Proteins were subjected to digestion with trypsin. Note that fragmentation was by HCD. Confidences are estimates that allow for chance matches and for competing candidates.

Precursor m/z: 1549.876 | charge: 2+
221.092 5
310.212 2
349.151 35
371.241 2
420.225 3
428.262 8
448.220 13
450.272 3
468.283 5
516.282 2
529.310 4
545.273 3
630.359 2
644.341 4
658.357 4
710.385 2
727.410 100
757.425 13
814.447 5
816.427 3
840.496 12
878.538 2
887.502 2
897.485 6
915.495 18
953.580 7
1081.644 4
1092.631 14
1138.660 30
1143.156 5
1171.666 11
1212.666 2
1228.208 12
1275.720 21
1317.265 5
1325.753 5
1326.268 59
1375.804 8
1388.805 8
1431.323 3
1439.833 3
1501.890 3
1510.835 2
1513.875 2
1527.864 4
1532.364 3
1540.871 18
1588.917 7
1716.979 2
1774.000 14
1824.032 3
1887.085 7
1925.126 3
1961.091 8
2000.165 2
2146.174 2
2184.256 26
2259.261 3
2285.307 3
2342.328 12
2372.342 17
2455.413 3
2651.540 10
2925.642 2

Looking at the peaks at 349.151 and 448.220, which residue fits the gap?
It works out to 99.069, which fits valine (V) (residue mass 99.068).

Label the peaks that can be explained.
727.410 -> y7, 1326.268 -> y26++, 349.151 -> b3, 1138.660 -> y11, 2184.256 -> y21, 1275.720 -> y12, 915.495 -> b9, 1540.871 -> precursor-H2O++, 2372.342 -> b23, 1774.000 -> y17, 1092.631 -> y21++, 448.220 -> b4, 757.425 -> b7, 1228.208 -> y24++, 840.496 -> y8, 2342.328 -> y23, 1171.666 -> y23++, 2651.540 -> y26, 1961.091 -> b19, 1388.805 -> y13, 1375.804 -> y27++, 428.262 -> y4, 953.580 -> y9, 1588.917 -> y15, 1887.085 -> y18, 897.485 -> b9-H2O, 468.283 -> internal-PVLGT, 1317.265 -> y26-H2O++, 221.092 -> b2, 814.447 -> b8, 1143.156 -> y22++, 1325.753 -> b13, 644.341 -> b6, 1081.644 -> y10, 529.310 -> y5, 545.273 -> b5, 420.225 -> a4, 2259.261 -> b22, 2455.413 -> y24, 1501.890 -> y14, 2285.307 -> y22, 1431.323 -> y28-NH3++, 1824.032 -> b18, 1439.833 -> y28++, 887.502 -> y17++, 1716.979 -> y16, 1212.666 -> b12, 371.241 -> y3, 1510.835 -> b15, 310.212 -> internal-PVL, 630.359 -> y6, 710.385 -> y7-NH3, 2000.165 -> y19, 2146.174 -> b21

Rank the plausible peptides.
GYQVPVLGTPSLLGQSLLHGQLIPTTGPVR
Match probability: 0.99

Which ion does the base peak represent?
At m/z 727.410 the ion is y7, which denotes the last 7 residues (PTTGPVR), charge 1+.

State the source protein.
E3 ubiquitin-protein ligase RBBP6 (RBBP6, Q7Z6E9), residues 463 to 492.

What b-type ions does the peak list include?
b2, b3, b4, b5, b6, b7, b8, b9, b12, b13, b15, b18, b19, b21, b22 and b23.

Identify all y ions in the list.
y3, y4, y5, y6, y7, y8, y9, y10, y11, y12, y13, y14, y15, y16, y17, y18, y19, y21, y22, y23, y24, y26, y27 and y28.